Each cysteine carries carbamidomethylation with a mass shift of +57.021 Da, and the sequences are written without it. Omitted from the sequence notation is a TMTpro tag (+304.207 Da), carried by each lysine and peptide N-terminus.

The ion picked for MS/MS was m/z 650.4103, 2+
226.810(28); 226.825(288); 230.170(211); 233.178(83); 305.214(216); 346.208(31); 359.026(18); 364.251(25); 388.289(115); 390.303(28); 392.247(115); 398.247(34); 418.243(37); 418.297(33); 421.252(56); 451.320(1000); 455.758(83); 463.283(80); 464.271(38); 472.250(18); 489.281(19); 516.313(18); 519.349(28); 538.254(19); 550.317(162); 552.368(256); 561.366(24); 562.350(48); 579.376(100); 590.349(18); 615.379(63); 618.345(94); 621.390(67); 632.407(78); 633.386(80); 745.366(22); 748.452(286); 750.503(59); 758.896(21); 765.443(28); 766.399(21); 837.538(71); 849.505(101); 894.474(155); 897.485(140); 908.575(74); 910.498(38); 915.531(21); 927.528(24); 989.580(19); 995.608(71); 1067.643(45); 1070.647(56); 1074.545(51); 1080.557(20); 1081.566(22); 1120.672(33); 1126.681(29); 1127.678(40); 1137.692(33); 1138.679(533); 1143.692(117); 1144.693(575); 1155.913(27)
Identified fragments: 451.32: y1 +K, 552.37: y2 +T, 750.50: y4 +VV, 837.54: y5 +S, 908.58: y6 +A, 392.25: b1 +S, 463.28: b2 +A, 550.32: b3 +S, 748.45: b5 +VV, 849.51: b6 +T, 364.25: a1, 305.21: cleaved tag
Putative peptide: SASVVTK, 95%
Calculated mass: 1298.8055 Da
Mass error: +0.4 ppm
Intensity explained: 39%
Bonds covered: 5 of 6
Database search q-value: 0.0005
Protein's organism: Bdellovibrio bacteriovorus
Precursor neutral mass: 1298.806 Da
Order not fixed by the main ion series: none

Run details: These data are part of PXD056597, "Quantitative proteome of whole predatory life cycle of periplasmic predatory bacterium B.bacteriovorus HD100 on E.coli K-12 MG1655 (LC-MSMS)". Sample organism: Bdellovibrio bacteriovorus HD100. Experimental condition: strain: HD100 and K-12 MG1655; material: cell pellet; genotype: wild type; medium: Ca/HEPES buffer. The protein sample was treated with trypsin for digestion. Acquisition instrument: Orbitrap Fusion Lumos.